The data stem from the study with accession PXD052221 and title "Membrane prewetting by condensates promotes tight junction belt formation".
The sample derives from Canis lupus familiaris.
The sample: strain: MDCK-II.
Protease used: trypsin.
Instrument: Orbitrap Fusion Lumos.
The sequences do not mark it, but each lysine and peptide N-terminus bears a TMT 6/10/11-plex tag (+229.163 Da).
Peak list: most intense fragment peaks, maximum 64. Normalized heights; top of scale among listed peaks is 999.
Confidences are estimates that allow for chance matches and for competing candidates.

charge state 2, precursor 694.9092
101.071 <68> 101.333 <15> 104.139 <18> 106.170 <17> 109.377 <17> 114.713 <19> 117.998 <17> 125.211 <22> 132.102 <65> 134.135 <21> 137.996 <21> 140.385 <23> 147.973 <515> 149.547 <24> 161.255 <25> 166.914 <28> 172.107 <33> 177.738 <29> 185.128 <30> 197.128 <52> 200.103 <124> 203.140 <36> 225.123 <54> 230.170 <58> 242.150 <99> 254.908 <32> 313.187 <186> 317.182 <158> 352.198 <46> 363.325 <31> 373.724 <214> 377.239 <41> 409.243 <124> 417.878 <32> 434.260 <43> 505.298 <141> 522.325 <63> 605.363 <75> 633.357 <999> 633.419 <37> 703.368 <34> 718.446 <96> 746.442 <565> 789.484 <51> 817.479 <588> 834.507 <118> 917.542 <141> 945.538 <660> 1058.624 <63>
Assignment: FGAQLAQIQAL - 99%
PTMs: only the fixed ones
Molecular formula: C61[13C]4H106N15[15N]O17
Calculated monoisotopic mass: 1387.8026 Da
Mass error: +0.9 ppm
Matched intensity: 70%
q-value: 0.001
Observed mass: 1387.804 Da
Peptide ends: one end was not made by the enzyme
Marked peaks: 132.102 = y1, 203.140 = y2, 377.239 = b1, 434.260 = b2, 505.298 = b3, 633.357 = b4, 746.442 = b5, 817.479 = b6, 945.538 = b7, 1058.624 = b8, 185.128 = y2-H2O, 313.187 = y3-H2O, 605.363 = a4, 718.446 = a5, 789.484 = a6, 917.542 = a7, 172.107 = int AQ-CO, 200.103 = int AQ, 242.150 = int QL, 101.071 = imm(Q), 230.170 = tag ion